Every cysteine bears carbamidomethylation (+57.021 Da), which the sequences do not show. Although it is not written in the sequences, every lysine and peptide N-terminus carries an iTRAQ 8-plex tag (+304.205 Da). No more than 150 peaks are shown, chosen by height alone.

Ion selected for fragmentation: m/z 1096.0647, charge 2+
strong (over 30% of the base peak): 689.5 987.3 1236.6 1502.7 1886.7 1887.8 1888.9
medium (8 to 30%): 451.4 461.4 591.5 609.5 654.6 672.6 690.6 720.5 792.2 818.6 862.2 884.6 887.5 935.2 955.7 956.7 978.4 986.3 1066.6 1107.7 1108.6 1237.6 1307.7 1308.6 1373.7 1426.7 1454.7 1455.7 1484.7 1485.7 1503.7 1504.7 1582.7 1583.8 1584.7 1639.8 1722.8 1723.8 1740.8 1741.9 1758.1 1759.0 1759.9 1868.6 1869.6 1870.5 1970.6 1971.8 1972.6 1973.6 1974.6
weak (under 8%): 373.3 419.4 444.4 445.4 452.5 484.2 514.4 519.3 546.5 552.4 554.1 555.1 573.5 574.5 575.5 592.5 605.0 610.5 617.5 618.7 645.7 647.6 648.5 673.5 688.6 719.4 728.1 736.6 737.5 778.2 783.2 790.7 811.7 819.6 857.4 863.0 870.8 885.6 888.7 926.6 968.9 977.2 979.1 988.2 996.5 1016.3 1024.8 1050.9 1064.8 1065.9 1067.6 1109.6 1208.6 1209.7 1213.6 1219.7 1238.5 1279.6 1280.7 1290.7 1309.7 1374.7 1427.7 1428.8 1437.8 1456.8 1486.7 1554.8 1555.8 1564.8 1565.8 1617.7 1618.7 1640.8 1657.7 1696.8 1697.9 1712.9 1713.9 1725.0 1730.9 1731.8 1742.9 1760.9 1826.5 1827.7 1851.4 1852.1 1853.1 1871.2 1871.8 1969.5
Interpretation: RLDECEEAFQGTK
Match confidence: very high, 99%
PTMs: only the fixed ones
Formula: C79[13C]14H151N25[15N]2O31S
Monoisotopic mass: 2190.1200 Da
Precursor mass error: -2.4 ppm
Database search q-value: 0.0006
Observed mass: 2190.115 Da
Residues the ladder does not order: none
Peak annotations: 451.4: y1+, 452.5: y1+ M+1, 461.4: b1+, 546.5: a2+, 552.4: y2+, 574.5: b2+, 575.5: b2+ M+1, 591.5: y3-H2O+, 609.5: y3+, 610.5: y3+ M+1, 654.6: b8++, 672.6: b3-NH3+, 673.5: b3-NH3+ M+1, 689.5: b3+, 690.6: b3+ M+1, 720.5: y4-NH3+, 737.5: y4+, 792.2: b10++, 818.6: b4+, 819.6: b4+ M+1, 884.6: y5+, 885.6: y5+ M+1, 955.7: y6+, 956.7: y6+ M+1, 1066.6: y7-H2O+, 1107.7: b6+, 1108.6: b6+ M+1, 1208.6: a7+, 1213.6: y8+, 1219.7: b7-NH3+, 1236.6: b7+, 1237.6: b7+ M+1, 1279.6: a8+, 1290.7: b8-NH3+, 1307.7: b8+, 1308.6: b8+ M+1, 1373.7: y9+, 1374.7: y9+ M+1, 1437.8: b9-NH3+, 1454.7: b9+, 1455.7: b9+ M+1, 1484.7: y10-H2O+, 1502.7: y10+, 1503.7: y10+ M+1, 1554.8: a10+, 1564.8: b10-H2O+, 1565.8: b10-NH3+, 1582.7: b10+, 1583.8: b10+ M+1, 1617.7: y11+, 1618.7: y11+ M+1, 1639.8: b11+, 1640.8: b11+ M+1, 1722.8: b12-H2O+, 1723.8: b12-H2O+ M+1, 1730.9: y12+, 1731.8: y12+ M+1, 1740.8: b12+, 1741.9: b12+ M+1

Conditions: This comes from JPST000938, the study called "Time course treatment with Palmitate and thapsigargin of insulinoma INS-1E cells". Material from Rattus rattus was analysed. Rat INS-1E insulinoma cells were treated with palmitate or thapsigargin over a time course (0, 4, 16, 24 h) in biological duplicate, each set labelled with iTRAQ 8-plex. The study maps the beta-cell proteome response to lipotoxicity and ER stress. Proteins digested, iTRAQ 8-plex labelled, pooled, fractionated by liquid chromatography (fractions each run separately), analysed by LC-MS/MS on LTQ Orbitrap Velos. Experimental condition: material: INS-1E insulinoma cells; strain: INS-1E. Digest: trypsin. Acquired on LTQ Orbitrap Velos with CID. The fragment scans are low resolution (about ±0.5 m/z).